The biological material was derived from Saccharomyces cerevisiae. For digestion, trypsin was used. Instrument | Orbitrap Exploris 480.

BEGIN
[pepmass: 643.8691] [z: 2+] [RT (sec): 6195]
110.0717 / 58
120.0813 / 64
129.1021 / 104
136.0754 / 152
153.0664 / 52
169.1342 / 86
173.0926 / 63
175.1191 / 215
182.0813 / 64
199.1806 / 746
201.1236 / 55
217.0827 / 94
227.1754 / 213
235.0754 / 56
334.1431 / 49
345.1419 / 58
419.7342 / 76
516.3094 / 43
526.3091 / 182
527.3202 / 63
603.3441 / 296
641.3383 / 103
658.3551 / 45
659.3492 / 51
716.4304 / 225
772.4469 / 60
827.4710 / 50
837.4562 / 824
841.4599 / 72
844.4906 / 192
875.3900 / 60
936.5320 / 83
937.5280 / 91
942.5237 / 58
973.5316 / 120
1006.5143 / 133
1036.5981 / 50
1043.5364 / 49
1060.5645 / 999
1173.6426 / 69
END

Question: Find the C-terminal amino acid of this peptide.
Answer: Arginine [R].

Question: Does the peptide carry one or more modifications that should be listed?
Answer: None.

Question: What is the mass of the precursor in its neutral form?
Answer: A neutral mass of 1285.724 Da follows from (m/z − 1.00728) × 2.

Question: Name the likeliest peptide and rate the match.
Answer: LISEQLSIIDR
Probability correct: 99%
Other contenders: -

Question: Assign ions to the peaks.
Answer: y9 1060.56; a2 199.18; y5 603.34; y6 716.43; y1 175.12; b2 227.18; y7 844.49; y8 973.53; internal-SE 217.08; y10 1173.64; internal-SEQ 345.14; internal-IS 201.12; y9-NH3 1043.54; y4 516.31
Further peaks fit a co-eluting peptide: LLDTDTSM[Oxidation]VVPVDTHIR (3+), giving y4 526.31; y5 641.34; y7 837.46; y8 936.53